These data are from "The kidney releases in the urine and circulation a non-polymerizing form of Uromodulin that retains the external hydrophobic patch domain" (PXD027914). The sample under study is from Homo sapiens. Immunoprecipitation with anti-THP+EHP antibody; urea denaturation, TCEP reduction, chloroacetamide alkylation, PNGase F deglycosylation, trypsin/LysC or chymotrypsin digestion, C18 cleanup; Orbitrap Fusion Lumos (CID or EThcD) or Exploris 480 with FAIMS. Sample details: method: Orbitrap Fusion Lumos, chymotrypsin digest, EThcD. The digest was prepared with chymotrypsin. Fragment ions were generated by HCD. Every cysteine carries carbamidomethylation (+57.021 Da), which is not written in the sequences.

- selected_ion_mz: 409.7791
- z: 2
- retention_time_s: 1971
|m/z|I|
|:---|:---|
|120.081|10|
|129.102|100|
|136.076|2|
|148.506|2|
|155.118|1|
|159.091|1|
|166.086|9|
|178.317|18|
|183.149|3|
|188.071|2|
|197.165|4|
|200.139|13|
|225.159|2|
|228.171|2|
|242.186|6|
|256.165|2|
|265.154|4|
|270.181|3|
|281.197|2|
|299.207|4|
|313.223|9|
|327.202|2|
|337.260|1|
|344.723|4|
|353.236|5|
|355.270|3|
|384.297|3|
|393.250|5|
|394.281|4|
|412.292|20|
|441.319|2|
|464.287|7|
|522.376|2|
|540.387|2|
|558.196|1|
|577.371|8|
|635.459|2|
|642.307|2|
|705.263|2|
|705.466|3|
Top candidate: LKIAKVF
Confidence in the match: secure, 99%
PTMs: none
Mass error: +1.3 ppm
Share of listed intensity explained: 37%
Bonds covered: 6 of 6
Observed mass: 817.544 Da
Peptide ends: one end was not made by the enzyme
Stretches of unproven order: none
Peak identities: 412.292 [IAKV internal]; 120.081 [immonium F]; 166.086 [y1]; 313.223 [KIA internal]; 577.371 [y5]; 464.287 [y4]; 242.186 [b2]; 393.250 [y3]; 353.236 [y6++]; 344.723 [y6-NH3++]; 299.207 [AKV internal]; 265.154 [y2]; 705.466 [y6]; 355.270 [b3]; 225.159 [b2-NH3]; 441.319 [KIAK internal]; 635.459 [b6-H2O]; 337.260 [b3-H2O]